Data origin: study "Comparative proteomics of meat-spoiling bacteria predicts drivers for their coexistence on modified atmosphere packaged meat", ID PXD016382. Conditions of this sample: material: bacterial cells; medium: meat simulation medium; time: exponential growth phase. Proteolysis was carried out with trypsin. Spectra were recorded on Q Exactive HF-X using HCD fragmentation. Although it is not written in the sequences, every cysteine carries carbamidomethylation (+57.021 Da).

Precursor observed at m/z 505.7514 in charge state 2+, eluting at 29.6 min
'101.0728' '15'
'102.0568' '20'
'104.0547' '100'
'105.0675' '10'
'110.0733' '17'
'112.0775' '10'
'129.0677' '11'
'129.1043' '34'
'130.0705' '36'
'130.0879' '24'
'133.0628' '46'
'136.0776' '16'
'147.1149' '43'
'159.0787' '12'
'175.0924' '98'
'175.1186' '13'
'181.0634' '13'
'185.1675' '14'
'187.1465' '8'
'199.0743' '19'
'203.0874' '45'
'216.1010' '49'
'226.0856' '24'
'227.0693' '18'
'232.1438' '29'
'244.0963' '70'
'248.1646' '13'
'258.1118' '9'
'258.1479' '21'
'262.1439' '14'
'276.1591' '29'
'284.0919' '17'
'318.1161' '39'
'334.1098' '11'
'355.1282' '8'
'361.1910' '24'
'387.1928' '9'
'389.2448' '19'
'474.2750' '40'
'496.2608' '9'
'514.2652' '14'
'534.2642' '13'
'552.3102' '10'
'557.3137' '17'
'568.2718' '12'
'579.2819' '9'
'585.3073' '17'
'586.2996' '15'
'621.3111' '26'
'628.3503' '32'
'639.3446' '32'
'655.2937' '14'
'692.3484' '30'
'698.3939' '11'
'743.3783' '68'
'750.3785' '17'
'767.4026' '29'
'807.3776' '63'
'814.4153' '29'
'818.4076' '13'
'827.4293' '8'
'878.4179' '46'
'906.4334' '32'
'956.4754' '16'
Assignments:
101.0728: immonium Q
102.0568: immonium E
129.1043: y1-H2O
130.0879: y1-NH3
136.0776: immonium Y
147.1149: y1
216.1010: a2
226.0856: b2-H2O
227.0693: b2-NH3
244.0963: b2
258.1479: y2-H2O
276.1591: y2
355.1282: b3-NH3
389.2448: y3
552.3102: y4
639.3446: y5
750.3785: y6-NH3
767.4026: y6
Peptide call: NEQSYLEK
Probability: 0.99
Also possible: none in contention
Monoisotopic mass: 1009.4716 Da
Error: +16.4 ppm
Explained intensity: 29%
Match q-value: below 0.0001
Protein's organism: Carnobacterium divergens
Apparently also in the isolation window: MADAM[+15.9949]IEGR (2+, m/z 505.23): b2 203.0874, y2 232.1438, b3 318.1161, y3 361.1910, y4 474.2750, y5 621.3111, y6 692.3484, y7 807.3776, y8 878.4179